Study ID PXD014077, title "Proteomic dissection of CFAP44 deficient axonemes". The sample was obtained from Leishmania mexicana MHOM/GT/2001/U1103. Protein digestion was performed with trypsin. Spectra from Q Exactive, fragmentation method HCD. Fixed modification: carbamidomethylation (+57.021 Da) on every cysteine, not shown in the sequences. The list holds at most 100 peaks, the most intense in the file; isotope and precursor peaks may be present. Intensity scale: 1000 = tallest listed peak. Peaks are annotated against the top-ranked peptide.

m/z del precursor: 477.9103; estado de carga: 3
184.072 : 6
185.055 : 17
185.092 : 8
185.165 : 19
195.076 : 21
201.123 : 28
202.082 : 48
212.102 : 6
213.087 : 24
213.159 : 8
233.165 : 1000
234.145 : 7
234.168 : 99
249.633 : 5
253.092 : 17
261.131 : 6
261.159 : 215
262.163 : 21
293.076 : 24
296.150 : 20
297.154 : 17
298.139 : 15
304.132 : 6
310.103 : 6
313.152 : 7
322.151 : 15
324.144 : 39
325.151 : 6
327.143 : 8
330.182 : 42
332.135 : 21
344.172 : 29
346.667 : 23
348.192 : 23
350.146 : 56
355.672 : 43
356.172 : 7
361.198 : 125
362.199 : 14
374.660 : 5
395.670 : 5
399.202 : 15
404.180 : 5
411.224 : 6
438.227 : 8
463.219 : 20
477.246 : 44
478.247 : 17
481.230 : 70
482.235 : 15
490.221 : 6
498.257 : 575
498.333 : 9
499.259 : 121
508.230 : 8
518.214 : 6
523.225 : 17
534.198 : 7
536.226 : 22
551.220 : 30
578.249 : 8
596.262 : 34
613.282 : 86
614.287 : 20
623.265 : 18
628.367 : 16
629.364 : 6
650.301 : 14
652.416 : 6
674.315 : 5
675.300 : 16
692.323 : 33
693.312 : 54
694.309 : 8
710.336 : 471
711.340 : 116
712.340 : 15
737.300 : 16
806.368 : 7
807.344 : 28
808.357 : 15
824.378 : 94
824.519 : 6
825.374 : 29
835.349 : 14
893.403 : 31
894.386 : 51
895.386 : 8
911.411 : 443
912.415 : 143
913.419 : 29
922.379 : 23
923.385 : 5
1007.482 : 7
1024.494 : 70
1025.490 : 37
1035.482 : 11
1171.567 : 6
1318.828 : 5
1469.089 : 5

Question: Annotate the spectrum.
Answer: y2 361.198, y3 498.257, y3(2+) 249.633, y4 613.282, y5 710.336, y5(2+) 355.672, y6 824.378, y7 911.411, y8 1024.494, y9 1171.567, b2 261.159, y2-17 344.172, y3-17 481.230, y4-17 596.262, y4-18(2+) 298.139, y5-18 692.323, y5-17 693.312, y5-18(2+) 346.667, y6-18 806.368, y6-17(2+) 404.180, y7-18 893.403, y7-17 894.386, a2 233.165, internal-SN-18 184.072, internal-PD-28 185.092, internal-LS 201.123, internal-SN 202.082, internal-NP 212.102, internal-PD 213.087, internal-DH 253.092, internal-HW-28 296.150, internal-HW 324.144, internal-FLS-18 330.182, internal-FLS 348.192, internal-PDH 350.146, internal-PDHW 536.226, a2 iso1 234.168, b2 iso1 262.163, internal-HW iso1 325.151, y5(2+) iso1 356.172, y2 iso1 362.199, y3-17 iso1 482.235, y3 iso1 499.259, y4 iso1 614.287, y5-17 iso1 694.309, y5 iso1 711.340, y5 iso2 712.340, y6 iso1 825.374, y7-17 iso1 895.386, y7 iso1 912.415, y7 iso2 913.419, y8 iso1 1025.490

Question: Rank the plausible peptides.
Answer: FIFLSNPDHWR
Confidence: 99%

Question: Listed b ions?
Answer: b2.

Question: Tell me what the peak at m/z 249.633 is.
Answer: At m/z 249.633 the ion is y3(2+), which denotes the last 3 residues (HWR), charge 2+.

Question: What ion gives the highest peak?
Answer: The ion observed at m/z 233.165 is a2. It represents the first 2 residues (FI), charge 1+, minus CO.